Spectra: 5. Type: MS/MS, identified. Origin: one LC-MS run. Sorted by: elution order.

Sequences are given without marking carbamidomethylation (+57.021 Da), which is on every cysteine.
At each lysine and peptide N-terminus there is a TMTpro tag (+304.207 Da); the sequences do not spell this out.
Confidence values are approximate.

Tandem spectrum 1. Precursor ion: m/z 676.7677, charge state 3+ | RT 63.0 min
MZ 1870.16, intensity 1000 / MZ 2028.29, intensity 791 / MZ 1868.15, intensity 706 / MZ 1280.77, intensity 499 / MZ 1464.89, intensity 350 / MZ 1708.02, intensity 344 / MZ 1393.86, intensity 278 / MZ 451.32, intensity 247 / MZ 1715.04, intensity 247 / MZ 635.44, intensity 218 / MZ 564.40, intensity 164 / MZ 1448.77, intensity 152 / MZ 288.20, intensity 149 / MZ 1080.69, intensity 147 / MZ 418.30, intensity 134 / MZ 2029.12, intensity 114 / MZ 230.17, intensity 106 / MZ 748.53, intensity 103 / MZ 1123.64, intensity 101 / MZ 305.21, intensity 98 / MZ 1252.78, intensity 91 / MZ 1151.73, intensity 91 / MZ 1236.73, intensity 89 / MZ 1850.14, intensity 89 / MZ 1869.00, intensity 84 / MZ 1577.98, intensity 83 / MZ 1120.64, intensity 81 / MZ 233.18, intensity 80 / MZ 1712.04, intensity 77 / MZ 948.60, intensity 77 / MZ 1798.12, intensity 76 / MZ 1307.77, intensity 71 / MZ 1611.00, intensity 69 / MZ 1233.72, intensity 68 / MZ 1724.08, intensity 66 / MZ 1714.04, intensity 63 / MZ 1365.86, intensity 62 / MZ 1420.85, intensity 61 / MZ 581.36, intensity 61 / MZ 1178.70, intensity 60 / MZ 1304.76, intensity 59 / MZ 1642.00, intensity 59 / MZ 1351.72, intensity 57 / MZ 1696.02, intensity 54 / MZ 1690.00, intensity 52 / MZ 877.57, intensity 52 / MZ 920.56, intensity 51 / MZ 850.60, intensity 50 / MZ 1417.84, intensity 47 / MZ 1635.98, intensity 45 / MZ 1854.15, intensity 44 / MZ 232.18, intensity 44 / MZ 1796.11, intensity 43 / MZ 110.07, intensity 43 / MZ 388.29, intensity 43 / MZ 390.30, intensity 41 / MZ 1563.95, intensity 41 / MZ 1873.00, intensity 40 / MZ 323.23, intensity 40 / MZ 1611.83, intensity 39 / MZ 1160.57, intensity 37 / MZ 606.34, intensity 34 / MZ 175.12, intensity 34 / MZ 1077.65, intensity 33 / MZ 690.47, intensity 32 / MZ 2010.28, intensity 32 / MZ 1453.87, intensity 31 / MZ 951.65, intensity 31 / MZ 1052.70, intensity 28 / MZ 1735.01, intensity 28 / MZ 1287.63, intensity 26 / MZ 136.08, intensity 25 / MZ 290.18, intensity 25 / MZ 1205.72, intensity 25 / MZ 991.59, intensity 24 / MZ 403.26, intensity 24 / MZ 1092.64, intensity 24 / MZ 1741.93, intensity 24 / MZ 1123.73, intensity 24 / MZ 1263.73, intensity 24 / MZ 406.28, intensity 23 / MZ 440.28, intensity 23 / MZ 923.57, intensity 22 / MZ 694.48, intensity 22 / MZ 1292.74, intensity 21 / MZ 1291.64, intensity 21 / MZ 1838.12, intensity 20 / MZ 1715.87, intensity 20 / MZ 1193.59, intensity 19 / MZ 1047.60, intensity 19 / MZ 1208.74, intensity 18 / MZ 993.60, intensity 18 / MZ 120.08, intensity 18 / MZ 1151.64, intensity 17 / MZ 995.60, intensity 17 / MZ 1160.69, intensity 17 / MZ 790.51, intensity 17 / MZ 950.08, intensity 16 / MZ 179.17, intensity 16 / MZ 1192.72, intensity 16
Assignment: LKTEAEIALK [0.99]
Elemental formula: C74[13C]21H165N15[15N]6O25 | Precursor error: +0.0 ppm | Protein match: Plectin (Plec, P30427) | Residues: 1988-1997 | Neutral mass: 2027.281 Da
Explained peaks:
whole tag 305.21
a1 390.30
b1 418.30
y1 451.32
y2 564.40
y3 635.44
y4 748.53
b2 850.60
y5 877.57
y6 948.60
b3 951.65
a4 1052.70
y7 1077.65
b4 1080.69
a5 1123.73
b5 1151.73
y8-H2O 1160.69
y8 1178.70
a6 1252.78
b6 1280.77
a7 1365.86
b7 1393.86
b8 1464.89
b9 1577.98
y9 1611.00
parent 2028.29

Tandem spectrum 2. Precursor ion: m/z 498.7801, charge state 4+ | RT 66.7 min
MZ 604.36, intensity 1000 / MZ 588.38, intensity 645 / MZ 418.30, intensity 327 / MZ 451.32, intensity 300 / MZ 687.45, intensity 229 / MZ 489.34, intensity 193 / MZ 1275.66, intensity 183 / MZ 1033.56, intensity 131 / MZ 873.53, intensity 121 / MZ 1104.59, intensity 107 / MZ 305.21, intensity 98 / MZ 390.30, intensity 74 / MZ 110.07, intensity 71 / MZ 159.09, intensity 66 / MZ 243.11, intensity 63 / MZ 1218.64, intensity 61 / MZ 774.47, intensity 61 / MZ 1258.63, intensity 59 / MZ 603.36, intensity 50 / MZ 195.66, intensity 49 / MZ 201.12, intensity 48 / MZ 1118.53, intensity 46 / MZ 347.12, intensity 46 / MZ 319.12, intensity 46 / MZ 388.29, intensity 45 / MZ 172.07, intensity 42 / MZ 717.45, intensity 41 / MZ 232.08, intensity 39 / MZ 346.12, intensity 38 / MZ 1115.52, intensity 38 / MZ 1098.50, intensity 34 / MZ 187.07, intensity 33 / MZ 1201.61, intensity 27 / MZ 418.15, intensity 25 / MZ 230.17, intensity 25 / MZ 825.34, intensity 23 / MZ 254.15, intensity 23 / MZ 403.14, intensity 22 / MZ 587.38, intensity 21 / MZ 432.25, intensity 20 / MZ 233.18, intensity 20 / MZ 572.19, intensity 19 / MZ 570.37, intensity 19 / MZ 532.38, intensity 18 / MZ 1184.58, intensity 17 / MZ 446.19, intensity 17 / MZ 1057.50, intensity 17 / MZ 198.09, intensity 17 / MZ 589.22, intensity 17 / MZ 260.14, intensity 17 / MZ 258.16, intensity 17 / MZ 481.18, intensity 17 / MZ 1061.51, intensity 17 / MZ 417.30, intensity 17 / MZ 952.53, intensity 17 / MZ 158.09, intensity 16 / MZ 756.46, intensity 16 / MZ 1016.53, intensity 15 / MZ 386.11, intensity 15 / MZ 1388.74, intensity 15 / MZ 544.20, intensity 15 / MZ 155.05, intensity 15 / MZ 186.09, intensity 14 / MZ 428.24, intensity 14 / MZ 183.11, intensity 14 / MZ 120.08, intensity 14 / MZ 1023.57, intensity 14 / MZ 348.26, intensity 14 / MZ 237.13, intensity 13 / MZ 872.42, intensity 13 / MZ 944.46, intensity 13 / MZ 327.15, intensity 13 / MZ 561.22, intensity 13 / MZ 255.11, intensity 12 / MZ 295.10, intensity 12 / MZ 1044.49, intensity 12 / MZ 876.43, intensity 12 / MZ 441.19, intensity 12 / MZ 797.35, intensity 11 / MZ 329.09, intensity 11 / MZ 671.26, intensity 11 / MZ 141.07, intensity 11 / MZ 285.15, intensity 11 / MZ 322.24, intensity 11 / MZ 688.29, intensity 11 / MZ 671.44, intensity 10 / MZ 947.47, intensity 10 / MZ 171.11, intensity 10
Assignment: IADLGNACWVHK [0.99]
Elemental formula: C77[13C]14H144N20[15N]4O23S | Precursor error: +0.2 ppm | Neutral mass: 1991.091 Da
Explained peaks:
immonium H 110.07
int NA-CO 158.09
immonium W 159.09
int LG 171.11
int GN 172.07
int NA 186.09
int AD 187.07
int AC 232.08
int VH 237.13
int GNA 243.11
int LGN 285.15
whole tag 305.21
int CW-CO 319.12
int NAC 346.12
int CW 347.12
a1 390.30
int GNAC 403.14
int ACW 418.15
b1 418.30
int CWV 446.19
y1 451.32
b2 489.34
y2-H2O 570.37
y2 588.38
b3 604.36
y3 687.45
b4 717.45
b5-H2O 756.46
b5 774.47
y4 873.53
y5-NH3 1016.53
y5 1033.56
y6 1104.59
y7-NH3 1201.61
y7 1218.64
y8-NH3 1258.63
y8 1275.66
y9 1388.74

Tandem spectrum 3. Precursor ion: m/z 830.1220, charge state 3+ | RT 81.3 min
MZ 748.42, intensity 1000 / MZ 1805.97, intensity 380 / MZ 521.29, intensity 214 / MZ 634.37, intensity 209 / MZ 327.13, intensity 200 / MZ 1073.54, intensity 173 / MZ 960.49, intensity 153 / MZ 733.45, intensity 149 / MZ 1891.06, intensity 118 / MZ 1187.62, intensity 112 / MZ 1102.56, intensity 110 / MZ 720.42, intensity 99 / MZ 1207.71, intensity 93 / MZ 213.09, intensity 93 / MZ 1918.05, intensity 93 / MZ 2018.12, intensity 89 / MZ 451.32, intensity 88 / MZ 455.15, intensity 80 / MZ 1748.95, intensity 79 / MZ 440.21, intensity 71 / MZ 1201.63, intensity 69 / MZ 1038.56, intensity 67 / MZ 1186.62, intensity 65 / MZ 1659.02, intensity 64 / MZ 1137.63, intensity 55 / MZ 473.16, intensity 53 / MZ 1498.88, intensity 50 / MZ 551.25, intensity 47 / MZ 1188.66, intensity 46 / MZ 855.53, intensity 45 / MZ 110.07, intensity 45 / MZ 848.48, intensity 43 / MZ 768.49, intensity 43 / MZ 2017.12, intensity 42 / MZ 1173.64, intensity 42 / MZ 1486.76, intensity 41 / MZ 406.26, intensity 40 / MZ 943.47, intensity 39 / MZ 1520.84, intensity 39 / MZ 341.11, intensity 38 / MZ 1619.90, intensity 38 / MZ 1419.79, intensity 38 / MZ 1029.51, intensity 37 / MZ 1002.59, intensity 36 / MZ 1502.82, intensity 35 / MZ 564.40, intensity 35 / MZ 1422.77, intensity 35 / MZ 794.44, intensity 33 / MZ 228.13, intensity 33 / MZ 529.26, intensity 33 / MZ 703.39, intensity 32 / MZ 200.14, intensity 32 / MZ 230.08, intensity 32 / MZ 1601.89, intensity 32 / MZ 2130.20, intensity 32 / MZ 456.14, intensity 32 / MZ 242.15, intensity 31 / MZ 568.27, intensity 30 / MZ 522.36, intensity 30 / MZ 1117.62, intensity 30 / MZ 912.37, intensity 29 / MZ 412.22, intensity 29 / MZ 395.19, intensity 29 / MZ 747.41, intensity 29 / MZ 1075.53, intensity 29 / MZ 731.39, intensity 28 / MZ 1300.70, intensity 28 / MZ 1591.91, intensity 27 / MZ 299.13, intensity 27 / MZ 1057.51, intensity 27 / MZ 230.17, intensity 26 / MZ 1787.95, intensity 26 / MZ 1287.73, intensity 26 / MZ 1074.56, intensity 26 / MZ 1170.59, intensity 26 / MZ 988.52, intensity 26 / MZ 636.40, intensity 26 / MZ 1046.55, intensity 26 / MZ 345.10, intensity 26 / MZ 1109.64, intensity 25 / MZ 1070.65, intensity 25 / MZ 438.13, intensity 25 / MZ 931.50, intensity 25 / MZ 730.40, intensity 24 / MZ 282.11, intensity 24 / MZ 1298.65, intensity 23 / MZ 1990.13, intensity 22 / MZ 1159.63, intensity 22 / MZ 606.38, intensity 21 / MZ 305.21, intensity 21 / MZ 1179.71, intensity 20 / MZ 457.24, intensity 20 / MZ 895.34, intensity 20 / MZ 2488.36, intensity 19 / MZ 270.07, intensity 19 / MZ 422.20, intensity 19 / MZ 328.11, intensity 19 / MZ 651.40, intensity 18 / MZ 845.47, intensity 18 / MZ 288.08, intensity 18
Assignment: GAM[Oxidation]LTHGNVVADFSGFLK [0.90]
Elemental formula: C100[13C]14H180N24[15N]4O31S | Precursor error: +0.0 ppm | Protein match: Long-chain-fatty-acid--CoA ligase 6 (Acsl6, P33124) | Residues: 285-302 | Neutral mass: 2487.344 Da
Explained peaks:
immonium H 110.07
whole tag 305.21
y1 451.32
y2 564.40
y4 768.49
b5 794.44
y5 855.53
b6 931.50
b7 988.52
y6 1002.59
b8-CH4SO 1038.56
a8 1074.56
b8 1102.56
y7 1117.62
b9-CH4SO 1137.63
a9 1173.64
y8 1188.66
b9 1201.63
y9 1287.73
b10 1300.70
b12-CH4SO 1422.77
b12 1486.76
parent 2488.36

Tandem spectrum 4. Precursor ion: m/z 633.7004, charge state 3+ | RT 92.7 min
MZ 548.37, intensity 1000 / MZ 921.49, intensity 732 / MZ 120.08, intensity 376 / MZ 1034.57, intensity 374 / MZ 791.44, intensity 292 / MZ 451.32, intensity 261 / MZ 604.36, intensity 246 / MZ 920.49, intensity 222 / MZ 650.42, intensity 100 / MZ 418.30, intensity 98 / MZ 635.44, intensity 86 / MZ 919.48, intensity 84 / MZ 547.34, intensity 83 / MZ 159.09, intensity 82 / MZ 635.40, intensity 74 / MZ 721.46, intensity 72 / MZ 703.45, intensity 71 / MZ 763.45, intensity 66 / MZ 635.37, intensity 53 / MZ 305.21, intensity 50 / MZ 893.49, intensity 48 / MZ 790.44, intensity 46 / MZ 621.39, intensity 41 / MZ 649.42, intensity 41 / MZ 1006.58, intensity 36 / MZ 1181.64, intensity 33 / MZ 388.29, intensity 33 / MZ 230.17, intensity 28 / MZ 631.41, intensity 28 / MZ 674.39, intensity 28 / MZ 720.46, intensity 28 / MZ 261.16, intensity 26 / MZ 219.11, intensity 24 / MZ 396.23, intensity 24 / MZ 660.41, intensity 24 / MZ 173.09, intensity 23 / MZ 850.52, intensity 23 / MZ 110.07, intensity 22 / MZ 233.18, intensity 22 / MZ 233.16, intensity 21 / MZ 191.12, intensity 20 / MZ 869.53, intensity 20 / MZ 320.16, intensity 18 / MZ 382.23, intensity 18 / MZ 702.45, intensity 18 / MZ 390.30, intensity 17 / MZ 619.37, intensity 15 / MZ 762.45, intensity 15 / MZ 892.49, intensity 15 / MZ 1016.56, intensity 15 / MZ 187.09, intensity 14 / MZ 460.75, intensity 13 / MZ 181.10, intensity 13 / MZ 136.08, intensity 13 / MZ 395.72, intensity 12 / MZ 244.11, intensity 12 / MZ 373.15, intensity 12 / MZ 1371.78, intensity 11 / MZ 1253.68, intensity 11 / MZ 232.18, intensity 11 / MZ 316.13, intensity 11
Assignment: LEGWELFATPK [0.99]
Elemental formula: C78[13C]14H141N15[15N]4O23 | Precursor error: -0.3 ppm | Protein match: NADH dehydrogenase [ubiquinone] 1 alpha subcomplex subunit 11 (Ndufa11, Q80W89) | Residues: 130-140 | Neutral mass: 1898.079 Da
Explained peaks:
immonium F 120.08
immonium W 159.09
int AT 173.09
int FA-CO 191.12
int FA 219.11
int LF-CO 233.16
int GW 244.11
int LF 261.16
whole tag 305.21
int WE 316.13
int FAT 320.16
int EGW 373.15
a1 390.30
b1 418.30
y1 451.32
b2 547.34
y2 548.37
b3 604.36
y3-H2O 631.41
y3 649.42
y4-H2O 702.45
y4 720.46
a4 762.45
b4 790.44
b5 919.48

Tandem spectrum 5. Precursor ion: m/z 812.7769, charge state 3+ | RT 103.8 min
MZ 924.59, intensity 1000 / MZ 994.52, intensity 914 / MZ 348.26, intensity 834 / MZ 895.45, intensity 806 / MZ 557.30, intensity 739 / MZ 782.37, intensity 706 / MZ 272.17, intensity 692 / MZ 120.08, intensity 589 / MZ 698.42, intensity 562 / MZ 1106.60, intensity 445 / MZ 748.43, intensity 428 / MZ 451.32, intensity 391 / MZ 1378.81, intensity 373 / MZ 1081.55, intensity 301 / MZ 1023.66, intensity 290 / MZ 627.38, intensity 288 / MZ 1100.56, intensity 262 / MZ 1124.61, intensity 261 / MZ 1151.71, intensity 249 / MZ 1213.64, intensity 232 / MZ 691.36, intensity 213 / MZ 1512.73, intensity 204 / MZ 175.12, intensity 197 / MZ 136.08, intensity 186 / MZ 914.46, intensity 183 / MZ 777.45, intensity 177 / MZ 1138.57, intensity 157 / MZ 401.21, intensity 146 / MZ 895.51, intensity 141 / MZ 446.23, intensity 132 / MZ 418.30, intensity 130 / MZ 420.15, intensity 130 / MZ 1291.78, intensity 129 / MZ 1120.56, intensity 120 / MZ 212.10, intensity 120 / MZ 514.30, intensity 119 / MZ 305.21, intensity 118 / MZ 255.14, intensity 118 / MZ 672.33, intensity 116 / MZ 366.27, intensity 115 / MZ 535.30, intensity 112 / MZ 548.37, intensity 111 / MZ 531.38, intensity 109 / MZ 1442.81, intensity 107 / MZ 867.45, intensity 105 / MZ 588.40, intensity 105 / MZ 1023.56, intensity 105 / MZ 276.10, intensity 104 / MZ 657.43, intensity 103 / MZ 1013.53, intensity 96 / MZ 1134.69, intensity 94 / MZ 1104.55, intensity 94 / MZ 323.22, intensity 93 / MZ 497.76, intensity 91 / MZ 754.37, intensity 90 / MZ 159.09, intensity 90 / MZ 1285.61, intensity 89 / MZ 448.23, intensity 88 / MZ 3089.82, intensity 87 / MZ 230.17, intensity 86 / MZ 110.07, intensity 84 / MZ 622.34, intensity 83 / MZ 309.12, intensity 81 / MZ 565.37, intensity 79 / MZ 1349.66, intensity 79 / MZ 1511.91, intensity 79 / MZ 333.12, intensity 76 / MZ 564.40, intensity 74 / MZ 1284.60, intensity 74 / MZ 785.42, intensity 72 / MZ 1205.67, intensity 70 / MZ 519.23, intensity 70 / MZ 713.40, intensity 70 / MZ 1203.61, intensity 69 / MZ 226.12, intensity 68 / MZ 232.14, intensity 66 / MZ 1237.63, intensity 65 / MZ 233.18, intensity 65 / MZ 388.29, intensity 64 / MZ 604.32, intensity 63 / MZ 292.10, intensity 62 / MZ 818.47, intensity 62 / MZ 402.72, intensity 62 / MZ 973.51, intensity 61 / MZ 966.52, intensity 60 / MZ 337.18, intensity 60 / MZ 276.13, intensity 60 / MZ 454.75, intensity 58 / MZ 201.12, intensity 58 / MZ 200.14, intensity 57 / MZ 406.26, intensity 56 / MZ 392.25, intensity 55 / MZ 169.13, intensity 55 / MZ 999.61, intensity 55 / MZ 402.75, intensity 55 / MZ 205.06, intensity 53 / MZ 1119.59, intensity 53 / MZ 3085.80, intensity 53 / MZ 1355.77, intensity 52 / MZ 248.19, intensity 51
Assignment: TESCLVSGM[Oxidation]QVLLALLEPR [0.99]
Elemental formula: C99[13C]7H183N25[15N]2O33S2 | Precursor error: +0.0 ppm | Protein match: Protein phosphatase 6, regulatory subunit 2 (Ppp6r2, A0A0G2JV49) | Residues: 261-279 | Neutral mass: 2435.309 Da
Explained peaks:
y1 175.12
int GM[Oxidation] 205.06
y2-NH3 255.14
y2 272.17
int M[Oxidation]Q 276.10
int SGM[Oxidation] 292.10
whole tag 305.21
int GM[Oxidation]Q 333.12
y3 401.21
b1 406.26
int SGM[Oxidation]Q 420.15
y4 514.30
b2 535.30
b3-H2O 604.32
b3 622.34
y5 627.38
y6 698.42
y13-NH3(2+) 713.40
a4 754.37
b4 782.37
a5 867.45
b5 895.45
y8 924.59
a6 966.52
b6 994.52
y9 1023.66
b7 1081.55
b8-H2O 1120.56
y10-NH3 1134.69
b8 1138.57
y10 1151.71
b9 1285.61
y12-CH4SO 1291.78
b10-CH4SO 1349.66
y12 1355.77
y13-CH4SO 1378.81
y13 1442.81
b11 1512.73

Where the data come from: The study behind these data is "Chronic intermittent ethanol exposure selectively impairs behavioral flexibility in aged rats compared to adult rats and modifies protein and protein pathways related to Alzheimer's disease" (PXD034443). The sample material stems from Rattus norvegicus. Sample conditions: material: hippocampus; time: aged (70 weeks old at start); tmt mix: ethanol gavage and water gavage rats; fraction: 12. Digestion was done with trypsin. Source instrument: Q Exactive HF.